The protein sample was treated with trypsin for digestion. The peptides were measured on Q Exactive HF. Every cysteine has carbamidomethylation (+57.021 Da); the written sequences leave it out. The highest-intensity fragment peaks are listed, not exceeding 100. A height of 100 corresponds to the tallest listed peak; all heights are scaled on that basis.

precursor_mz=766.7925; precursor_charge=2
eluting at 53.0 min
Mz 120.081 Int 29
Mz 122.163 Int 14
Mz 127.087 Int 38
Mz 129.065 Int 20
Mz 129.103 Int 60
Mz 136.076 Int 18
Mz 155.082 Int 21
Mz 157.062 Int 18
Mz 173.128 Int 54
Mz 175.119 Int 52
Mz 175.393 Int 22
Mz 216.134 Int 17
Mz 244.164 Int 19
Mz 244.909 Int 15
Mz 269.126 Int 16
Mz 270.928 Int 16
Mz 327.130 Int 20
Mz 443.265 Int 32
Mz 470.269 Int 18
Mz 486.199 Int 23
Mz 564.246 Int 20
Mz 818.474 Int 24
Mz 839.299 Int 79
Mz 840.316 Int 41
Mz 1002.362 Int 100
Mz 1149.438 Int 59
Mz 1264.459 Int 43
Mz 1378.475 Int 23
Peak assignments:
175.119	y1 +R
564.246	y4 +EME
839.299	y6 +CD
1002.362	y7 +Y
1149.438	y8 +F
1264.459	y9 +D
155.082	b2 +GP
269.126	b3 +N
127.087	a2
327.130	int. PND
120.081	Imm-F
136.076	Imm-Y
Top hit: GPNDFYCDEMER (99%)
Modified residues: only the fixed ones; Error: -0.2 ppm; Bond coverage: 7 of 11; Order not shown by the fragments: G1-P2, C7-D8, E9-E11